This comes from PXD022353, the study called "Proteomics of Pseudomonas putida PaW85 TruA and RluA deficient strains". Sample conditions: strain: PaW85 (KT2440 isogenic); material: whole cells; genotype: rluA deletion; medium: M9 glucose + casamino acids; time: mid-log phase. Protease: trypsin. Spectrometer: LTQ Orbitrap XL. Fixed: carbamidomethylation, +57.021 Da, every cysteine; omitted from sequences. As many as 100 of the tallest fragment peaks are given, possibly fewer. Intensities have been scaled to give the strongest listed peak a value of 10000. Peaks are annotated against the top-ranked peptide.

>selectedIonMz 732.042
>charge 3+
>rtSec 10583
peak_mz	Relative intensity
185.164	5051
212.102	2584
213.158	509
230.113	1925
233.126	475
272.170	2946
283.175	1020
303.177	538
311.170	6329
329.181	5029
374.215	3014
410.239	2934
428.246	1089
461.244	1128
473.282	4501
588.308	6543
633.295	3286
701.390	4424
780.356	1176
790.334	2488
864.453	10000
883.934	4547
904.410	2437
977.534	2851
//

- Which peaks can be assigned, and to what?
  - y3+, 303.177
- y4+, 374.215
- y5+, 473.282
- y6+, 588.308
- y7+, 701.390
- y8+, 864.453
- y9+, 977.534
- y16++, 883.934
- b3+, 230.113
- b4+, 329.181
- b5+, 428.246
- b3-H2O+, 212.102
- b4-H2O+, 311.170
- b5-H2O+, 410.239

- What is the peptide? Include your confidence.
  GATVVPYGTQNEIYLDVAAGR (high)

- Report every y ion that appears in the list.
  y3, y4, y5, y6, y7, y8, y9 and y16.

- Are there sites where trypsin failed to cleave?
  There are none.